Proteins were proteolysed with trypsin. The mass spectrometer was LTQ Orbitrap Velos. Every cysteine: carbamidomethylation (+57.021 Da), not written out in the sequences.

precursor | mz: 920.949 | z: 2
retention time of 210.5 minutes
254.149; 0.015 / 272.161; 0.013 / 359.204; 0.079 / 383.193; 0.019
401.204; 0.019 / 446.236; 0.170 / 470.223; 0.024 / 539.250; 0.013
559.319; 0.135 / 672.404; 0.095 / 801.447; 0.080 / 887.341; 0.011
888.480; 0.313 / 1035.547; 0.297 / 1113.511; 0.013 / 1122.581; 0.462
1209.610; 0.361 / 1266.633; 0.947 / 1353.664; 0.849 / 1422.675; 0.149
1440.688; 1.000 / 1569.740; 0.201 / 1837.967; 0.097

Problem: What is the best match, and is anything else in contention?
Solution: {"LGTESSGSSFSEILSPSR": "99%"}

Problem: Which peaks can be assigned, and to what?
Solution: b3-18 254.149, b3 272.161, y3 359.204, b4-18 383.193, b4 401.204, y4 446.236, b5-18 470.223, y5 559.319, y6 672.404, y7 801.447, y8 888.480, y9 1035.547, y10 1122.581, y11 1209.610, y12 1266.633, y13 1353.664, y14-18 1422.675, y14 1440.688, y15 1569.740

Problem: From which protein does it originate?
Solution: Rhodanese domain-containing protein (LOC112291749, A0A2K1JG14), residues 367 to 384.

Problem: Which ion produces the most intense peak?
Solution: The signal at m/z 1440.688 is annotated y14: the last 14 residues (SSGSSFSEILSPSR), charge 1+.

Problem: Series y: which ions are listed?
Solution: y3, y4, y5, y6, y7, y8, y9, y10, y11, y12, y13, y14 and y15.